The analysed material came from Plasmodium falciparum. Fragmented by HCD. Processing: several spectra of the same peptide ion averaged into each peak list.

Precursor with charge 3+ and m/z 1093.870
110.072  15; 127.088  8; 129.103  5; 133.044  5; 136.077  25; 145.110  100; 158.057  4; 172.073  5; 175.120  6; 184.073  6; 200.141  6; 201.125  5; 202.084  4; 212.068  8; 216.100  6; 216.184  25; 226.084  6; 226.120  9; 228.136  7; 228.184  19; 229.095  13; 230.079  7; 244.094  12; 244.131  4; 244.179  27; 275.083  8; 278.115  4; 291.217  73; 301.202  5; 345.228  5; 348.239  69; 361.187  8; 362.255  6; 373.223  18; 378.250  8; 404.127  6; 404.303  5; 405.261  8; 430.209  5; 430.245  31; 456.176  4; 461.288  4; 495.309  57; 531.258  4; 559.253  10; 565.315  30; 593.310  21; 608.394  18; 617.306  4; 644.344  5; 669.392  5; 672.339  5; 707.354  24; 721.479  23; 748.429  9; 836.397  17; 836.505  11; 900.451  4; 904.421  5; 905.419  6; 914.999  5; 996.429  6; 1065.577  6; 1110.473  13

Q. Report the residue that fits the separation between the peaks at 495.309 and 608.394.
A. A difference of 113.085 is observed; it matches leucine or isoleucine (L/I), residue mass 113.084.

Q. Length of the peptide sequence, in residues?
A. Peptide length = 25 residues.

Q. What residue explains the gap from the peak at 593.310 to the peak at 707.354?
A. The gap amounts to 114.044; the matching residue is asparagine (N) at residue mass 114.043.

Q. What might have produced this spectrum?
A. (itraq4)-VEGYNEC(cam)NINNGFEGTK(itraq4)NDDLLFGK(itraq4)
Confidence in the match: almost certain, 99%
Other candidates: nothing close

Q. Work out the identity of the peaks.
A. {"immonium C(cam)": 133.044, "immonium Y": 136.077, "whole tag": 145.110, "int(NG)": 172.073, "int(NI-CO)": 200.141, "int(ND-CO)": 202.084, "int(NE-CO)": 216.100, "a1": 216.184, "int(NE-H2O)": 226.084, "int(NI)": 228.136, "int(NN)": 229.095, "int(ND)": 230.079, "int(NE)": 244.094, "b1": 244.179, "int(C(cam)N)": 275.083, "int(YN)": 278.115, "y1": 291.217, "a2": 345.228, "y2": 348.239, "b2": 373.223, "int(NEC(cam))": 404.127, "b3": 430.245, "y3": 495.309, "a4": 565.315, "b4": 593.310, "y4": 608.394, "int(K(itraq4)NDD)": 617.306, "y9(2+)": 669.392, "b5": 707.354, "y5": 721.479, "y11(2+)": 748.429, "b6": 836.397, "y6": 836.505, "y14(2+)": 914.999, "b7": 996.429, "y8": 1065.577, "b8": 1110.473}